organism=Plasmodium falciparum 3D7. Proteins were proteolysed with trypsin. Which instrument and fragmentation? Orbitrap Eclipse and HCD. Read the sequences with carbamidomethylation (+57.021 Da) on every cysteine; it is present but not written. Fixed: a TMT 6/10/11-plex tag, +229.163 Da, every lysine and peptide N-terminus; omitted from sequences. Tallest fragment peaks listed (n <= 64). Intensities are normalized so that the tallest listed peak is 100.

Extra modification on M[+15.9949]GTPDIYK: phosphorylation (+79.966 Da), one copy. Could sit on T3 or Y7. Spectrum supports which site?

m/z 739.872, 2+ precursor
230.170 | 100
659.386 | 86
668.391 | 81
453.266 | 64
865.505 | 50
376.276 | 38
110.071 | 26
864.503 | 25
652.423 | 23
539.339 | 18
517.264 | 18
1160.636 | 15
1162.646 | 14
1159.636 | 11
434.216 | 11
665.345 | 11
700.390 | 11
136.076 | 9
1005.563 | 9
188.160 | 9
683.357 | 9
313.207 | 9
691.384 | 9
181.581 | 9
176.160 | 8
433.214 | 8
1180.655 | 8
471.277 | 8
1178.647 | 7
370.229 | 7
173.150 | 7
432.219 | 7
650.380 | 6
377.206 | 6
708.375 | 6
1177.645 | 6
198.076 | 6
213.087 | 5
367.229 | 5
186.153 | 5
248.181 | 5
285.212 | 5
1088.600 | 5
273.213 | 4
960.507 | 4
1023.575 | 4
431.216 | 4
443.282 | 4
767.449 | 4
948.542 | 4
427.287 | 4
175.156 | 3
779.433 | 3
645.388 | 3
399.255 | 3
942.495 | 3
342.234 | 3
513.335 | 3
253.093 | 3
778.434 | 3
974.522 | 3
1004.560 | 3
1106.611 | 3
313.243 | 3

The ion evidence from y2 at 539.339, y3 at 652.423 and y5 at 864.503 matches a modified T3 and not a modification on Y7. The location is T3: M[+15.9949]GT[+79.9663]PDIYK.

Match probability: 99%
Interpreted peaks:
y1 376.276
y2 539.339
y3 652.423
y4 767.449
y5 864.503
b1 377.206
y7-H3PO4 1004.560
b2-CH4SO 370.229
b3-H3PO4 517.264
Y immonium 136.076
intact tag 230.170